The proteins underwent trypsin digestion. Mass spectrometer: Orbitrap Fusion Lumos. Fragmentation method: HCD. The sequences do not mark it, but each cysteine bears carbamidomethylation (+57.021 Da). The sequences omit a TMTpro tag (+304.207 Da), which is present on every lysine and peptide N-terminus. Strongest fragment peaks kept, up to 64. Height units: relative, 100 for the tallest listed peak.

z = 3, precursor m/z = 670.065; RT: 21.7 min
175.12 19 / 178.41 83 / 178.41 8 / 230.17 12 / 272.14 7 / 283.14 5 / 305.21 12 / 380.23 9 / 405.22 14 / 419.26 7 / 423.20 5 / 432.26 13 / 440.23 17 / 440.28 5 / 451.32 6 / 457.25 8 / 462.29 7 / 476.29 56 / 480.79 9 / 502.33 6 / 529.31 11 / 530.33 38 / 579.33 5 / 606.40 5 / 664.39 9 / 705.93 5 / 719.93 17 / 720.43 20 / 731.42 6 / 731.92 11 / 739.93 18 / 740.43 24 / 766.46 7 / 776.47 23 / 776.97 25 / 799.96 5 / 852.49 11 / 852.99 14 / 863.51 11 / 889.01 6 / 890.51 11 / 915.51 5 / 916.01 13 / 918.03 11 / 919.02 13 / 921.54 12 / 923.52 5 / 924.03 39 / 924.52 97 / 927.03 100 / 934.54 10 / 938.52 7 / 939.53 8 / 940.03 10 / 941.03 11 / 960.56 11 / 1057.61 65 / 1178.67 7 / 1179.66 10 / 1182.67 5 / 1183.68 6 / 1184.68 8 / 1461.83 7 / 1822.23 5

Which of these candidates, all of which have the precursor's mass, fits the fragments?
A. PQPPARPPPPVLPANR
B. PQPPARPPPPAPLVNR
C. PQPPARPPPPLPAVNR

A fits best.

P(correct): 0.99
Identified fragments: y1 (175.12), y2-NH3 (272.14), PAN internal (283.14), whole tag (305.21), y8^2 (432.26), y4-NH3 (440.23), y4 (457.25), b6^2 (476.29), y9^2 (480.79), a2 (502.33), y10^2 (529.31), b2 (530.33), precursor-NH3^3 (664.39), b11^2 (719.93), b11^2 iso1 (720.43), y14-NH3^2 (731.42), y14^2 (739.93), y14^2 iso1 (740.43), y7 (766.46), b12^2 (776.47), b12^2 iso1 (776.97), y8 (863.51), b6-NH3 (934.54), y9 (960.56), y10 (1057.61), y14-NH3 (1461.83)